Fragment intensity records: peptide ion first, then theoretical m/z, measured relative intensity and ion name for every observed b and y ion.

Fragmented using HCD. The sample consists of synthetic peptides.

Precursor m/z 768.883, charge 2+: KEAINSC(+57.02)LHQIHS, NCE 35
106.050; 4 y1
243.109; 100 y2
258.145; 18 b2
329.182; 27 b3
356.193; 15 y3
442.266; 13 b4
484.251; 15 y4
527.261; 18 b9^2+
548.254; 3 y9^2+
591.290; 46 b10^2+
621.310; 28 y5
640.314; 8 y11^2+
643.341; 3 b6
647.832; 14 b11^2+
716.362; 10 b12^2+
734.394; 6 y6
803.372; 5 b7
894.425; 9 y7
916.456; 13 b8
981.457; 11 y8
1053.515; 27 b9
1095.500; 20 y9
1181.573; 22 b10
1208.584; 8 y10
1279.621; 9 y11
1294.657; 13 b11

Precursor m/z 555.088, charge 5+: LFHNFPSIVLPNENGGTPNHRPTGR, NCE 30
175.119; 11 y1
261.160; 9 b2
312.170; 10 y8^3+
398.219; 9 b3
422.211; 9 b7^2+
430.241; 13 y4
467.752; 53 y8^2+
478.753; 10 b8^2+
512.262; 17 b4
528.287; 16 b9^2+
535.261; 100 y15^3+
546.786; 38 y10^2+
572.956; 27 y16^3+
575.297; 65 y11^2+
632.319; 57 y12^2+
659.330; 33 b5
696.840; 32 y13^2+
729.364; 9 b20^3+
753.861; 36 y14^2+
802.388; 32 y15^2+
843.415; 18 b7
956.499; 17 b8
1055.567; 15 b9

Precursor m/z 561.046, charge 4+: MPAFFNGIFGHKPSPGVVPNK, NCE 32
147.113; 32 y1
229.101; 12 b2
261.156; 9 y2
300.138; 13 b3
355.713; 24 y7^2+
358.208; 100 y3
406.231; 5 y12^3+
447.206; 13 b4
447.756; 3 y9^2+
455.254; 20 y13^3+
457.277; 23 y4
511.803; 9 y10^2+
580.333; 6 y11^2+
594.274; 7 b5
598.993; 5 y17^3+
608.844; 22 y12^2+
613.367; 16 y6
648.016; 7 y18^3+
671.695; 9 y19^3+
682.378; 54 y13^2+
704.046; 17 y20^3+
710.420; 15 y7
738.920; 4 y14^2+
765.339; 31 b7
767.430; 8 y15^2+
824.452; 13 y16^2+
892.951; 4 b17^2+
894.504; 54 y9
897.986; 11 y17^2+
971.520; 10 y18^2+
1022.599; 9 y10
1025.491; 3 b9

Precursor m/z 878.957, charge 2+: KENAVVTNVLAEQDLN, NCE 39
133.061; 100 y1
246.145; 37 y2
258.145; 21 b2
361.172; 5 y3
372.188; 17 b3
428.730; 12 b8^2+
443.225; 37 b4
478.264; 22 b9^2+
489.230; 7 y4
534.806; 5 b10^2+
542.293; 92 b5
641.362; 72 b6
742.409; 23 b7
856.452; 92 b8
955.521; 97 b9
1068.605; 29 b10
1139.642; 10 b11
1268.684; 6 b12

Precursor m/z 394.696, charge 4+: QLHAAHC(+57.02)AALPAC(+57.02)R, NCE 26
175.119; 12 y1
242.150; 1 b2
252.123; 59 y4^2+
273.462; 2 b7^3+
297.141; 3 b8^3+
329.675; 2 b6^2+
335.150; 20 y2
406.187; 48 y3
409.690; 16 b7^2+
445.208; 42 b8^2+
480.727; 48 b9^2+
503.239; 100 y4
537.269; 6 b10^2+
599.284; 2 y11^2+
616.324; 2 y5
658.342; 4 b6
960.447; 3 b9

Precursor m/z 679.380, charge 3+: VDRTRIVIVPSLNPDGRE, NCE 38
148.060; 8 y1
215.103; 1 b2
287.135; 14 y5^2+
304.162; 3 y2
314.680; 28 b5^2+
344.156; 3 y6^2+
361.183; 100 y3
371.222; 9 b6^2+
420.756; 38 b7^2+
444.215; 4 y8^2+
472.251; 1 b4
476.210; 5 y4
477.298; 38 b8^2+
492.741; 7 y9^2+
526.832; 27 b9^2+
542.275; 1 y10^2+
573.263; 32 y5
575.359; 5 b10^2+
618.875; 17 b11^2+
628.353; 2 b5
675.417; 9 b12^2+
687.306; 18 y6
732.438; 22 b13^2+
741.437; 2 b6
780.965; 2 b14^2+
800.390; 10 y7
833.468; 3 y15^2+
838.478; 24 b15^2+
866.989; 2 b16^2+
887.422; 16 y8
953.589; 6 b8
984.474; 55 y9
1052.657; 4 b9
1083.543; 6 y10
1149.710; 1 b10
1196.627; 3 y11
1295.695; 2 y12
1349.826; 1 b12
1408.779; 2 y13

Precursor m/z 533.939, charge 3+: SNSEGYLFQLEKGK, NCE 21
147.113; 1 y1
202.082; 24 b2
204.134; 1 y2
287.682; 1 y5^2+
289.114; 3 b3
332.229; 1 y3
351.711; 1 y6^2+
418.157; 1 b4
425.245; 3 y7^2+
481.787; 4 y8^2+
563.319; 4 y9^2+
574.356; 3 y5
591.830; 52 y10^2+
638.242; 1 b6
656.351; 16 y11^2+
699.867; 100 y12^2+
702.414; 2 y6
751.326; 1 b7
756.888; 8 y13^2+
849.483; 2 y7
962.567; 1 y8

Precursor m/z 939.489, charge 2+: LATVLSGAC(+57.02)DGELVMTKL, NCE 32
185.128; 38 b2
260.197; 51 y2
286.176; 85 b3
361.245; 35 y3
385.245; 62 b4
492.285; 85 y4
498.329; 13 b5
591.353; 35 y5
704.438; 22 y6
890.502; 32 y8
1005.529; 23 y9
1165.559; 36 y10
1174.541; 6 b12
1236.596; 18 y11
1293.618; 62 y12
1380.650; 100 y13
1493.734; 51 y14

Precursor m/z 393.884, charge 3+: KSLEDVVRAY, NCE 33
182.081; 9 y1
216.134; 3 b2
253.118; 3 y2
329.218; 7 b3
409.219; 36 y3
458.261; 7 b4
464.267; 1 b8^2+
508.288; 100 y4
573.288; 33 b5
607.356; 13 y5
672.356; 3 b6
722.383; 7 y6

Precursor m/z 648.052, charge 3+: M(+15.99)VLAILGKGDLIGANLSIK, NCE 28
147.113; 7 y1
247.111; 37 b2
260.197; 3 y2
347.229; 4 y3
360.195; 39 b3
408.253; 5 y8^2+
431.232; 14 b4
507.786; 5 b10^2+
544.316; 11 b5
564.328; 5 b11^2+
574.356; 5 y5
614.867; 4 y12^2+
643.377; 21 y13^2+
645.393; 4 y6
657.400; 6 b6
699.919; 34 y14^2+
702.414; 52 y7
756.461; 32 y15^2+
791.980; 72 y16^2+
815.499; 18 y8
848.522; 100 y17^2+
898.056; 8 y18^2+
1014.565; 7 b10
1100.631; 10 y11
1127.649; 8 b11
1285.747; 3 y13